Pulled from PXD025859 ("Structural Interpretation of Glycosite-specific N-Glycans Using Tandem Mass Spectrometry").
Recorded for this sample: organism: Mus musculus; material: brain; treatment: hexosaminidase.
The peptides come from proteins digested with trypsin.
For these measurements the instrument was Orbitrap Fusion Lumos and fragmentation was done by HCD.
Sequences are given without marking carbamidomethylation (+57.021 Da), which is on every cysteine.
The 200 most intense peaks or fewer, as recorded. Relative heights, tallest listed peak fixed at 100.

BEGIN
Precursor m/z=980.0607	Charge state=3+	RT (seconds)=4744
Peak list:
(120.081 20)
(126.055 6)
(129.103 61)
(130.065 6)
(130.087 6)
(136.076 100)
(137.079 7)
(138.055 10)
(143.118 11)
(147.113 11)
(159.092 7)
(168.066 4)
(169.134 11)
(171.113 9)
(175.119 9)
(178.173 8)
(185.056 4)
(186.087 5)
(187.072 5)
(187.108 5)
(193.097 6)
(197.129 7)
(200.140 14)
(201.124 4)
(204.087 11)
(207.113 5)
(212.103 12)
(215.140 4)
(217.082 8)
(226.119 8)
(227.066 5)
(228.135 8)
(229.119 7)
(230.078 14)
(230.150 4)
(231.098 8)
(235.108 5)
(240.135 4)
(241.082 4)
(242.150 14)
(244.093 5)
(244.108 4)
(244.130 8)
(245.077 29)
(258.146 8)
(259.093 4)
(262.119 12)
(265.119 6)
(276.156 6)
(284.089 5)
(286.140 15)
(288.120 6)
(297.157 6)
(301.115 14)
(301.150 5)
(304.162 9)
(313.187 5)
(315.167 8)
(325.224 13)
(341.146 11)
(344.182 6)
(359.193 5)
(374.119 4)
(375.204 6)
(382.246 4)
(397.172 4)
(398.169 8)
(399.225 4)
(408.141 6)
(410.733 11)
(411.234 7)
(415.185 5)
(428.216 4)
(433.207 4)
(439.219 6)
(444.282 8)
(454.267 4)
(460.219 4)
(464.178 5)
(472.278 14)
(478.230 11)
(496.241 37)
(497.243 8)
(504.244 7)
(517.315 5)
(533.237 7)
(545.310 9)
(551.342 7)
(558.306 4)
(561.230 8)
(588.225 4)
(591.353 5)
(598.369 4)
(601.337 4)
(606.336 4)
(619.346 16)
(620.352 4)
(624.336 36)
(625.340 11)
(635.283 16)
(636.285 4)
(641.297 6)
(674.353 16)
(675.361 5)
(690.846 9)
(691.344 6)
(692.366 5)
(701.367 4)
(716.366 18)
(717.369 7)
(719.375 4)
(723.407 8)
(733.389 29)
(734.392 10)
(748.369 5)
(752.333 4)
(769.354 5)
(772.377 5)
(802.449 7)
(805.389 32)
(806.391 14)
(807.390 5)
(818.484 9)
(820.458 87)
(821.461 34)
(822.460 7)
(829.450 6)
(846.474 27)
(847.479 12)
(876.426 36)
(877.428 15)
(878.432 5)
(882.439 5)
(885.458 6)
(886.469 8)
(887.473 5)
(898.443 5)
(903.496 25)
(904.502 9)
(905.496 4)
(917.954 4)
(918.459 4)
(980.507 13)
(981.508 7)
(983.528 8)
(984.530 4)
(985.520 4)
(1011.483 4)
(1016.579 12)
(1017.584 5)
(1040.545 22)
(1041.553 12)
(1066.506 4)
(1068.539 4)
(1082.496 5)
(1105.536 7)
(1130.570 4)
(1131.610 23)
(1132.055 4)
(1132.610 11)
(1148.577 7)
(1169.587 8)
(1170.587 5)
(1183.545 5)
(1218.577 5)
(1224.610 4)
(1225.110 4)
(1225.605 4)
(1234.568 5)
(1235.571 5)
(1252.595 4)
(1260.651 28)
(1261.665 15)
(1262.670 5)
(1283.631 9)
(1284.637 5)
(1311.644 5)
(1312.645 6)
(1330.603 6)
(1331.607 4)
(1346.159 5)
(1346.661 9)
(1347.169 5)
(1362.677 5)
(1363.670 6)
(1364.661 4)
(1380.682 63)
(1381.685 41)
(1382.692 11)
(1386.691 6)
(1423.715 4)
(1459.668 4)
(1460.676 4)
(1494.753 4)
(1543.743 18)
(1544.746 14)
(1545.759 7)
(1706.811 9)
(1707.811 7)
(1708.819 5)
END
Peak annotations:
y1	175.119
a2	217.082
b2-H2O	227.066
y4-NH3++	244.108
b2	245.077
y2	304.162
b4-H2O	397.172
b4	415.185
y3	433.207
y4	504.244
y5	635.283
y5 iso1	636.285
y6	748.369
y7	805.389
y7 iso1	806.391
y7 iso2	807.390
y8	876.426
y8 iso1	877.428
y8 iso2	878.432
y11	1218.577
y12-NH3	1330.603
y12-NH3 iso1	1331.607
Peptide: EDIGDEDEGEEDEEEDNLAGIMAEER
Probability correct: 0.90
Mods: none
Chemical formula: C115H176N30O58S
Calculated monoisotopic mass: 2937.1465 Da
Error: +4.7 ppm
Intensity explained: 11%
Protein: Thioredoxin-related transmembrane protein 4 (Tmx4, Q8C0L0)
Location: 264-289
Protein's organism: Mus musculus
Order not fixed by the main ion series: E1-D2, I3-G4, D5-E15, D16-L18